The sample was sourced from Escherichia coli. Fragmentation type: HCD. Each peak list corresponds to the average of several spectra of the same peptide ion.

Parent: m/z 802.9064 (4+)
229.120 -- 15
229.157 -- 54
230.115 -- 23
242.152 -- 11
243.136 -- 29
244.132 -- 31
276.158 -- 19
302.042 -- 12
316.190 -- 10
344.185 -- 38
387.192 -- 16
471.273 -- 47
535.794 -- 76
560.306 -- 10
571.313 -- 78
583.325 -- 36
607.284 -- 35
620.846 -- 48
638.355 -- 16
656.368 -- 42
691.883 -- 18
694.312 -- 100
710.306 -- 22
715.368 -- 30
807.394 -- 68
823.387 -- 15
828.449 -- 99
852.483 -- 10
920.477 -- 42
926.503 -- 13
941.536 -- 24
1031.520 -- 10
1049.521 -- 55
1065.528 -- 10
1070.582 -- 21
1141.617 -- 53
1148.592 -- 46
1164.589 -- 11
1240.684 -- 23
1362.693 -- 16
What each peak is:
| m/z | ion |
|---|---|
| 276.158 | y2 +EK |
| 607.284 | y5 +AME |
| 694.312 | y6 +S |
| 807.394 | y7 +I |
| 920.477 | y8 +L |
| 1049.521 | y9 +E |
| 1148.592 | y10 +V |
| 1362.693 | y12 +DV |
| 243.136 | b2 +(+42.01)-SI |
| 344.185 | b3 +T |
| 715.368 | b6 +KDQ |
| 828.449 | b7 +I |
| 941.536 | b8 +I |
| 471.273 | b8(2+) |
| 1070.582 | b9 +E |
| 535.794 | b9(2+) |
| 1141.617 | b10 +A |
| 571.313 | b10(2+) |
| 1240.684 | b11 +V |
| 620.846 | b11(2+) |
| 656.368 | b12(2+) +A |
| 691.883 | b13(2+) +A |
| 387.192 | y3-18 |
| 1031.520 | y9-18 |
| 316.190 | a3 |
| 229.120 | VE internal |
| 242.152 | QI internal |
| 244.132 | KD internal |
Putative peptide: (+42.01)-SITKDQIIEAVAAMSVM(+15.99)DVVELISAMEEK
Estimated probability: 50%
Runners-up: (+42.01)-SITKDQIIEAVAAM(+15.99)SVMDVVELISAMEEK, probability 45%
Protein: Large ribosomal subunit protein bL12 (rplL, P0A7K2) | Protein positions: 2-30 | Protein's organism: Escherichia coli